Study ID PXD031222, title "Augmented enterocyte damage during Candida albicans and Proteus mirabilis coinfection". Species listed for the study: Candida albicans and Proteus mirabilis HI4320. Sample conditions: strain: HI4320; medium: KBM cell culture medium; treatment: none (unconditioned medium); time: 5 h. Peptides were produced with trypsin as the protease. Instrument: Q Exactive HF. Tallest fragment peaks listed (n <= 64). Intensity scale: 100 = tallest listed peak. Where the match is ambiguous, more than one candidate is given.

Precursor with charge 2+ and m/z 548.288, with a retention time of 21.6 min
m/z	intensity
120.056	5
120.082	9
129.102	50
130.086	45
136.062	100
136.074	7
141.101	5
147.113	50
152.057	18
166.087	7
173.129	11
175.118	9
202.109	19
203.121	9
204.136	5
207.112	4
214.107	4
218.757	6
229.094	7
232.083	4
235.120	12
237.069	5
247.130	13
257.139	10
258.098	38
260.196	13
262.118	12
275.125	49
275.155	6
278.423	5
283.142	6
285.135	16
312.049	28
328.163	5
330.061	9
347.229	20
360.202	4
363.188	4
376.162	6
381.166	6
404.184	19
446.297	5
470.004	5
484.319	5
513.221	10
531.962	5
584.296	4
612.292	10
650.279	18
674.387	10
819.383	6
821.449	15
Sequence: HHFNNVSLK
Probability: 0.99
Modified residues: none
Intensity explained: 45%
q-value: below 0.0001
Protein: Dipeptide ABC transporter, substrate-binding protein (dppA, B4EZ87)
Taxon: Proteus mirabilis
Neutral mass: 1094.561 Da
Peak identities: 147.113: y1 +K | 260.196: y2 +L | 347.229: y3 +S | 446.297: y4 +V | 674.387: y6 +NN | 821.449: y7 +F | 275.125: b2 +HH | 650.279: b5 +FNN | 129.102: y1-H2O | 130.086: y1-NH3 | 404.184: b3-H2O | 247.130: a2 | 328.163: int. NNV | 376.162: int. FNN | 513.221: int. HFNN | 120.082: immonium F